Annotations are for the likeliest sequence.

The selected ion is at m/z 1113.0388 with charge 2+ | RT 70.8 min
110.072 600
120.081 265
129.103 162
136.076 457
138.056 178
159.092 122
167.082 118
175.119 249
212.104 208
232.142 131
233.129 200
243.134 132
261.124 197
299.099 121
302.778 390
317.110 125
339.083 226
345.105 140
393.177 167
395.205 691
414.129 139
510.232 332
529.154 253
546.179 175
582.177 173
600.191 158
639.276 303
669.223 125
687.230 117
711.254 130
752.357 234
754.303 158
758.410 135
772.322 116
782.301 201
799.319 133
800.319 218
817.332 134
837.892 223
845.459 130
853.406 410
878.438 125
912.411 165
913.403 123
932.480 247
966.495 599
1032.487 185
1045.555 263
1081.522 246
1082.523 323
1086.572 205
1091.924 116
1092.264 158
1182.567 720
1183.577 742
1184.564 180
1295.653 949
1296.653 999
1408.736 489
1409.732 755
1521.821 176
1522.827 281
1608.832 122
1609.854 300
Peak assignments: y11 isotope at 1296.653, y11 at 1295.653, y12 isotope at 1409.732, y10 isotope at 1183.577, y10 at 1182.567, y3 at 395.205, y8 at 966.495, y12 at 1408.736, immonium Y at 136.076, y7 at 853.406, y4 at 510.232, y9 isotope at 1082.523, y5 at 639.276, y13 isotope at 1522.827, b6-NH3 at 529.154, y1 at 175.119, y9 at 1081.522, y6 at 752.357, y13 at 1521.821, b6 at 546.179, b10-H2O at 912.411, b7-NH3 at 600.191, internal DND at 345.105, b5-NH3 at 414.129, b9 at 817.332, b9-H2O at 799.319, internal LE at 243.134, y2 at 232.142, b4 at 317.110, b10-NH3 at 913.403, b4-H2O at 299.099, b8-NH3 at 687.230
Match: GGSDNDASLIITDLTLEDYGR
Estimated probability: 0.99
Mods: none
Elemental formula: C93H149N25O38
Intensity explained: 63%
From protein: Hyaluronan and proteoglycan link protein 1 (Hapln1, P03994)
Taxon: Rattus norvegicus
Precursor neutral mass: 2224.063 Da
Stretches of unproven order: G1-D4, N5-D6, A7-S8

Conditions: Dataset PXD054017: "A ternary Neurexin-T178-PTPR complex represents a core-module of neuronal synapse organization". The study covers Mus musculus and Rattus norvegicus. Multi-epitope affinity purifications with many antibodies against synaptic proteins, using solubilized mouse brain membranes, were analysed by label-free MS to map trans-synaptic protein networks; IgG and target-knockout APs serve as negative controls. Knockdown of the tetraspanin T178B in cultured neurons tested its role in the Neurexin-T178-PTPR core module. Peptides were produced with trypsin as the protease. Ion dissociation was performed by HCD.